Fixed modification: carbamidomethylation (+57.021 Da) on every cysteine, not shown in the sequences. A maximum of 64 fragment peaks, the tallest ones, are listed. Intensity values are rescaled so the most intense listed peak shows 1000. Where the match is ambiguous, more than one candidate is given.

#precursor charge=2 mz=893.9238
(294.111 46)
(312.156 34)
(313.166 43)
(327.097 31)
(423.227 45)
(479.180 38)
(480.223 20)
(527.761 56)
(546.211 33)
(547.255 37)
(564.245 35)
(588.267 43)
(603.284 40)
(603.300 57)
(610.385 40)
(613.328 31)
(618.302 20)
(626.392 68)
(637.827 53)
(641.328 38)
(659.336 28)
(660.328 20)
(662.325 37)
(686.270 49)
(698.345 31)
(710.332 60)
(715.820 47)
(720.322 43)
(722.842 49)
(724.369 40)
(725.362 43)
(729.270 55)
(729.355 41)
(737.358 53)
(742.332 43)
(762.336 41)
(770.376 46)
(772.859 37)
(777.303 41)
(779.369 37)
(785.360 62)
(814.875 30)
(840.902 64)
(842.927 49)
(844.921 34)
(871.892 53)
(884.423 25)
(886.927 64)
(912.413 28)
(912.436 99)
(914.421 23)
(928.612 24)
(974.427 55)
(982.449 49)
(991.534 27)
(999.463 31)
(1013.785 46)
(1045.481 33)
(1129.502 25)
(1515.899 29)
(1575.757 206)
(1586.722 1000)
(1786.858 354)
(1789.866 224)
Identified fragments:
| m/z | ion |
|---|---|
| 912.436 | y(8)+ |
| 999.463 | y(9)+ |
| 1586.722 | y(14)+ |
| 659.336 | b(6)+ |
| 982.449 | y(9)-NH3+ |
| 785.360 | y(14)-NH3++ |
| 641.328 | b(6)-H2O+ |
| 770.376 | b(7)-H2O+ |
| 1045.481 | b(10)-H2O+ |
| 312.156 | internal-PVD |
| 479.180 | internal-DFES |
| 588.267 | internal-PVDFE |
Proposed peptide: SLPVDFESSTTM[+15.9949]TIDK, probability 0.90
Formula: C76H123N17O30S; Theoretical neutral mass: 1785.8342 Da; Mass error: -0.7 ppm; Explained intensity: 35%; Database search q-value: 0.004; Source protein: DNA-directed RNA polymerase I subunit RPA34 (RPA34, P47006); Location: 69-84; Organism: Saccharomyces cerevisiae

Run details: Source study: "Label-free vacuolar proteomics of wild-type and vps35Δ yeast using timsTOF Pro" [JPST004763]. This sample is of Saccharomyces cerevisiae origin. The sample: strain: BY4741; material: isolated vacuoles; genotype: vps35 deletion; time: stationary phase. Digestion: trypsin. MS used: timsTOF Pro.